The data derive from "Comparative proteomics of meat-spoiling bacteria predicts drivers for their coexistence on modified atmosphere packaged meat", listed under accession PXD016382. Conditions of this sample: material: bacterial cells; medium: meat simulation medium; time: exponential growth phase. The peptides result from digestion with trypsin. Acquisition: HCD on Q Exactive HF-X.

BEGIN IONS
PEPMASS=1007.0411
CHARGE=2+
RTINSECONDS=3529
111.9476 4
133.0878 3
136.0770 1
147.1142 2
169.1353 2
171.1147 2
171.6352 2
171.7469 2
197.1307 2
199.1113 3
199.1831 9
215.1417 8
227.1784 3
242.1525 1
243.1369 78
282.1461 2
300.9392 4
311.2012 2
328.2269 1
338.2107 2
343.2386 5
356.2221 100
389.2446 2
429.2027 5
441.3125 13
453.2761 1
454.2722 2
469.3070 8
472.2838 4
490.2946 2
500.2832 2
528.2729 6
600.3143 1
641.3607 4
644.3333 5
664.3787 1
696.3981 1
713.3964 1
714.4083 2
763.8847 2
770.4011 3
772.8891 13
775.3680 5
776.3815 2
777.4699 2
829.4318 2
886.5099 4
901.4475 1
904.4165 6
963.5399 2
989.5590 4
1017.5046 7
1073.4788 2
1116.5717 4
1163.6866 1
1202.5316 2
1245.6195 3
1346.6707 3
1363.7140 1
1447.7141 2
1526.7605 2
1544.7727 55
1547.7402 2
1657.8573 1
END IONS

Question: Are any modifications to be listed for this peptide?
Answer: Negative.

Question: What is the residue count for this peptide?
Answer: Residues: 18.

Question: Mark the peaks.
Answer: 147.1142 = y_1 +K; 343.2386 = y_3 +PV; 472.2838 = y_4 +E; 644.3333 = y_6 +GD; 775.3680 = y_7 +M; 904.4165 = y_8 +E; 1017.5046 = y_9 +I; 1116.5717 = y_10 +V; 1245.6195 = y_11 +E; 1346.6707 = y_12 +T; 1447.7141 = y_13 +T; 1544.7727 = y_14 +P; 772.8891 = y_14++; 1657.8573 = y_15 +I; 829.4318 = y_15++; 243.1369 = b_2 +IE; 356.2221 = b_3 +L; 469.3070 = b_4 +I; 454.2722 = y_4-H2O; 1526.7605 = y_14-H2O; 763.8847 = y_14-H2O++; 338.2107 = b_3-H2O; 215.1417 = a_2; 328.2269 = a_3; 441.3125 = a_4; 169.1353 = PV-CO internal; 171.1147 = PT-CO internal; 197.1307 = PV internal; 199.1113 = PT internal; 199.1831 = LI-CO internal; 227.1784 = LI internal; 429.2027 = PTTE internal; 453.2761 = ELIP internal; 528.2729 = PTTEV internal; 641.3607 = PTTEVI internal

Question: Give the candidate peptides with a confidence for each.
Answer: IELIPTTEVIEMGDEPVK - very high

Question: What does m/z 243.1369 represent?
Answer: m/z 243.1369 is identified as b_2, representing the first 2 residues (IE), charge 1+.

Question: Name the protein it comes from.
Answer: Phosphate acyltransferase (plsX, A0AB35FZZ6, Leuconostoc gelidum), residues 52 to 69; the same sequence is also encoded elsewhere (other genes: 1).